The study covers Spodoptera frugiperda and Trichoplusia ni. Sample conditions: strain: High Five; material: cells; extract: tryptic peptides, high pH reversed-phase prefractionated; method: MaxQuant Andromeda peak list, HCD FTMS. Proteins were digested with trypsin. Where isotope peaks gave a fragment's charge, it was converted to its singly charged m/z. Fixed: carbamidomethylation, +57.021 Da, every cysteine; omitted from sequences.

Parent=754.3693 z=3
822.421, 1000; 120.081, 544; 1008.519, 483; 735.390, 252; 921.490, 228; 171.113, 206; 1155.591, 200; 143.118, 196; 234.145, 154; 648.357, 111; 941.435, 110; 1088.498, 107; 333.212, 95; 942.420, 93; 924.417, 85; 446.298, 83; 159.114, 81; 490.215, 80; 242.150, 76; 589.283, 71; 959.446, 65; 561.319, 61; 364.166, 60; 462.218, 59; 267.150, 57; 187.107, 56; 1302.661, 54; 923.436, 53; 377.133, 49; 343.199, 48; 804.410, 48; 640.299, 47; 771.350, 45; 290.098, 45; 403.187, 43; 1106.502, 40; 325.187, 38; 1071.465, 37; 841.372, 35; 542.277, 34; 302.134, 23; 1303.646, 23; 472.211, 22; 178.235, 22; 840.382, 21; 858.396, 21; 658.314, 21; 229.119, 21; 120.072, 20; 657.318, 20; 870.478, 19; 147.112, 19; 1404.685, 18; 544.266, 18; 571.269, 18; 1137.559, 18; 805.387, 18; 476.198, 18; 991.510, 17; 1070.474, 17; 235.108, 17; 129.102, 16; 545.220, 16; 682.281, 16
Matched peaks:
y8	822.42
immonium F	120.08
y10	1008.52
y7	735.39
y9	921.49
b2	171.11
y11	1155.59
a2	143.12
y2	234.15
y6	648.36
b10-H2O	941.44
b11-H2O	1088.50
y3	333.21
b10-NH3	942.42
y4	446.30
internal-SV-CO	159.11
b3	242.15
b10	959.45
y5	561.32
internal-SV	187.11
y12	1302.66
internal-SSSD	377.13
b4	343.20
y8-H2O	804.41
b7-NH3	640.30
internal-SSD	290.10
b11	1106.50
b4-H2O	325.19
b9-NH3	841.37
internal-ATE	302.13
b9-H2O	840.38
b9	858.40
internal-DL	229.12
b7	657.32
y1	147.11
y8-NH3	805.39
internal-FS	235.11
y1-H2O	129.10
Proposed sequence: AVATEANNSTFFSVSSSDLVSK (99%)
Modifications: none | Monoisotopic mass: 2260.0859 Da | Precursor mass error: +0.1 ppm | Backbone bonds with an ion: 17 of 21 | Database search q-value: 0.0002 | Neutral mass: 2260.086 Da